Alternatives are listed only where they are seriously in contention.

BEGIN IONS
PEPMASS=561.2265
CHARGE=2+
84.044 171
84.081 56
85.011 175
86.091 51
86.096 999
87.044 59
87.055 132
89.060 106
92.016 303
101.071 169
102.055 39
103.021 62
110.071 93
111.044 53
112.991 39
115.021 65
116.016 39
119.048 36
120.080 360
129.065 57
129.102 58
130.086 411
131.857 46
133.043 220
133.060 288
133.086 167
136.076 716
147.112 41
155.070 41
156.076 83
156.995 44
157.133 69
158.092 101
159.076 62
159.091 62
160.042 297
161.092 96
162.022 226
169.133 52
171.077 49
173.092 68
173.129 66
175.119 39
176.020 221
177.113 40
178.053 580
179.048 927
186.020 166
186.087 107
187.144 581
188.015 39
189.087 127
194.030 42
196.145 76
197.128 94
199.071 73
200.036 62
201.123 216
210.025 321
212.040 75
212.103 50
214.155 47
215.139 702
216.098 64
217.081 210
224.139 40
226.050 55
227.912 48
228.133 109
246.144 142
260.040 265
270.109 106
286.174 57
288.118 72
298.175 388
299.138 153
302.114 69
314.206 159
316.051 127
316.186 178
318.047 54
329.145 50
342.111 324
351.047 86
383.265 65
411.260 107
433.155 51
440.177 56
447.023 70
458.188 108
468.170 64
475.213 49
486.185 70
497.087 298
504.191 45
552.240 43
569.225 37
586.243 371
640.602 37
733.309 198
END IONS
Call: SEDTALYYC(cam)
Chance of being right: 50%
Also possible: SEDTAIYYC(cam) (prob. 50%)
These differ only by I and L, which have the same mass.
Assignments, taking the likeliest candidate:
E-H2O immonium: 84.044
L/I immonium: 86.096
E immonium: 102.055
C(cam) immonium: 133.043
Y immonium: 136.076
y1: 179.048
a2: 189.087
b2-H2O: 199.071
b2: 217.081
DTA-H2O internal: 270.109
TAL internal: 286.174
DTA internal: 288.118
y2: 342.111
b4: 433.155
b5-H2O: 486.185
b5: 504.191

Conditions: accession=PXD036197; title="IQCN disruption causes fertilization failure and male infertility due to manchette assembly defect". This sample is of Mus musculus origin. The study examines how loss of the IQ-motif protein IQCN causes sperm head defects and fertilization failure. Calmodulin was immunoprecipitated from testes of wild-type and Iqcn knockout mice (two per group) and co-precipitated proteins were quantified label-free by LC-MS to find calmodulin-binding proteins altered by IQCN loss. Experimental condition: strain: C57BL/6J; material: testis; time: 8 weeks of age; extract: calmodulin immunoprecipitation eluate. Protease used: trypsin. MS instrument: Q Exactive HF. Where isotope peaks gave a fragment's charge, it was converted to its singly charged m/z.